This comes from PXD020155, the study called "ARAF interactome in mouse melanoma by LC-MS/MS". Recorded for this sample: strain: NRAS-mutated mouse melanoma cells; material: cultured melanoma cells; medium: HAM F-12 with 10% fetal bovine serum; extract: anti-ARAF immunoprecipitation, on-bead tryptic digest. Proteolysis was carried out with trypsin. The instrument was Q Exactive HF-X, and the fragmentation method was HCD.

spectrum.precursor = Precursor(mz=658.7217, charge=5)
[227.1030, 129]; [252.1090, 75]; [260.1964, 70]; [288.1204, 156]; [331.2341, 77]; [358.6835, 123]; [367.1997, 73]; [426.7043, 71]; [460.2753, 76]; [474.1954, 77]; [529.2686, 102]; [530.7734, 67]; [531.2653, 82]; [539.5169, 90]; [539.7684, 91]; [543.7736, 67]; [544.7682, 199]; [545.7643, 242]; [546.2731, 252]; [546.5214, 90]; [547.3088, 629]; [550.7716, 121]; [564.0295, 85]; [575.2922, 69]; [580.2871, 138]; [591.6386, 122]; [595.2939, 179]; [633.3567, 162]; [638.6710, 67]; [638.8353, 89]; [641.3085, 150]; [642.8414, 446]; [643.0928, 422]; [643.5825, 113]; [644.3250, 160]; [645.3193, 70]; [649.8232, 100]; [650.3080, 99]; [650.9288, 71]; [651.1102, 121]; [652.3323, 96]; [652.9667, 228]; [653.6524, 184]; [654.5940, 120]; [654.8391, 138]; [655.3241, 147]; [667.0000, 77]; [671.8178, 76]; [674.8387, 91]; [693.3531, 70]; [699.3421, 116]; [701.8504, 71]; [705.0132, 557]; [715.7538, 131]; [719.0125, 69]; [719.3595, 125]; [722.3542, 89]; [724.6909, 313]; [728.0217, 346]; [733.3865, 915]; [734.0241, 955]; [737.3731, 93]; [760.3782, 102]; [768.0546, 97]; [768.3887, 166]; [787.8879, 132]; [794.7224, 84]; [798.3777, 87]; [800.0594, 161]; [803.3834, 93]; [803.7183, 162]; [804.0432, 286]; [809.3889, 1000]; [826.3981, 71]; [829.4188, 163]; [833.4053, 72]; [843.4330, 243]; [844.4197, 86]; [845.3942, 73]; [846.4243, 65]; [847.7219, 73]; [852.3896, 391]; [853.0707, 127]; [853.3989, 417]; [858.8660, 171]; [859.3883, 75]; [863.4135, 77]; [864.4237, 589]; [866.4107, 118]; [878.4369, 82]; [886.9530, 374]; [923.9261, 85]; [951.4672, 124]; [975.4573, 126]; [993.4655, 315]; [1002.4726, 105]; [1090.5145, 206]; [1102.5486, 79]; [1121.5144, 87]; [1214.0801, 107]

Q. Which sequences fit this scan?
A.
- NHIRTDDVHAKDNTRPGANSPEMWSEAIK, probability 0.99

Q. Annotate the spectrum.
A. 260.1964 = y2, 331.2341 = y3, 460.2753 = y4, 547.3088 = y5, 733.3865 = y6, 367.1997 = y6(2+), 864.4237 = y7, 993.4655 = y8, 1090.5145 = y9, 545.7643 = y9(2+), 252.1090 = b2, 737.3731 = b6, 852.3896 = b7, 426.7043 = b7(2+), 951.4672 = b8, 544.7682 = b9(2+), 580.2871 = b10(2+), 644.3250 = b11(2+), 701.8504 = b12(2+), 809.3889 = b14(2+), 667.0000 = b18(3+), 705.0132 = b19(3+), 734.0241 = b20(3+), 853.0707 = b23(3+), 358.6835 = y6-NH3(2+), 846.4243 = y7-H2O, 975.4573 = y8-H2O, 719.3595 = b6-H2O, 878.4369 = b15-H2O(2+), 655.3241 = prec-NH3(5+), 227.1030 = int PE, 288.1204 = int SEA, 474.1954 = int WSEA, 853.3989 = b7 M+1

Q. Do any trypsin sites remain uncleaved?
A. The chain stayed uncut after R4 and K11, which makes 2.

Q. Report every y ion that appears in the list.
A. y2, y3, y4, y5, y6, y7, y8 and y9.